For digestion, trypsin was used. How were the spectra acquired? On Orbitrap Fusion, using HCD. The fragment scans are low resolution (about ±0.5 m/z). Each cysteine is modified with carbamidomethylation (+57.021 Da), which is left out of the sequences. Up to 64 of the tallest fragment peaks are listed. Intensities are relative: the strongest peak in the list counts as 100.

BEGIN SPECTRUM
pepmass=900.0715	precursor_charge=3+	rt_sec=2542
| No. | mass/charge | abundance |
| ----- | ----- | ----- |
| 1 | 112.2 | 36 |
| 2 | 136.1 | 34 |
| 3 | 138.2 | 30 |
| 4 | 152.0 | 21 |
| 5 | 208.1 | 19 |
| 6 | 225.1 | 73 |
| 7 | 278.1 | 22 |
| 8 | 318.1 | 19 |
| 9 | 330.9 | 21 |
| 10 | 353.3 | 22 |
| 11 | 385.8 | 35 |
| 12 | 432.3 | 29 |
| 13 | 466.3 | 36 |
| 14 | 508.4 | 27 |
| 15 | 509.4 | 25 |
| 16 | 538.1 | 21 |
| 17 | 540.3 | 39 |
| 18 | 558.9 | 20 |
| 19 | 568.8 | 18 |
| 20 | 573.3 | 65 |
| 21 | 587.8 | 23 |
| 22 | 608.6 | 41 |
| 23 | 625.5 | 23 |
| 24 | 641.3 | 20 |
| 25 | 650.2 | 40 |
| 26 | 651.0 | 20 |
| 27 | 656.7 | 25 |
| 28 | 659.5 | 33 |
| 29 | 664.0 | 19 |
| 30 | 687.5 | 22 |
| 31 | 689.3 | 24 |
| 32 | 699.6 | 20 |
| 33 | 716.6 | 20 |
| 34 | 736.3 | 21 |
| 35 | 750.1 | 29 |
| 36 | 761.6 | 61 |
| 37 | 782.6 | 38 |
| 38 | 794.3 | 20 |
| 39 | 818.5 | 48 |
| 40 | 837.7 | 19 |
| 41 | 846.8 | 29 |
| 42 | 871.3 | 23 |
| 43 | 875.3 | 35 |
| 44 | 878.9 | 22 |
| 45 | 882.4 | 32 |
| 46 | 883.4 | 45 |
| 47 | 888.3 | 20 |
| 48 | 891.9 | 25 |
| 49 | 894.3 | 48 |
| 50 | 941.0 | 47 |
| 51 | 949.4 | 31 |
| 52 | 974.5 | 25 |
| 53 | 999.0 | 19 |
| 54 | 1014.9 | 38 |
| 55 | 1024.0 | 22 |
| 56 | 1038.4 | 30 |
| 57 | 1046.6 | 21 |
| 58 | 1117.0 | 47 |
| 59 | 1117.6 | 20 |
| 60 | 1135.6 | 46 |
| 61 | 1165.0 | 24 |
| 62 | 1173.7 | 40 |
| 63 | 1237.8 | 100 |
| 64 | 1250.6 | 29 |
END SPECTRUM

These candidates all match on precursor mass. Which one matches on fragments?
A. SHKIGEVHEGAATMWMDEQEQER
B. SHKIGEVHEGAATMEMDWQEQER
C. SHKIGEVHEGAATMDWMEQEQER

C, i.e. SHKIGEVHEGAATMDWMEQEQER. Ion matches (b and y): 21 for A, 19 for B and 24 for C.

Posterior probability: 0.99
Peak labels: 225.1 -> b2, 353.3 -> b3, 432.3 -> y3, 466.3 -> b4, 538.1 -> b10++, 573.3 -> b11++, 608.6 -> b12++, 659.5 -> b13++, 689.3 -> y5, 782.6 -> b15++, 818.5 -> y6, 871.3 -> y22+++, 875.3 -> b16++, 894.3 -> prec-H2O+++, 941.0 -> b17++, 949.4 -> y7, 974.5 -> y16++, 1024.0 -> y17++, 1046.6 -> a10, 1117.0 -> y19++, 1135.6 -> y8, 1173.7 -> y20++, 1237.8 -> y21++, 1250.6 -> y9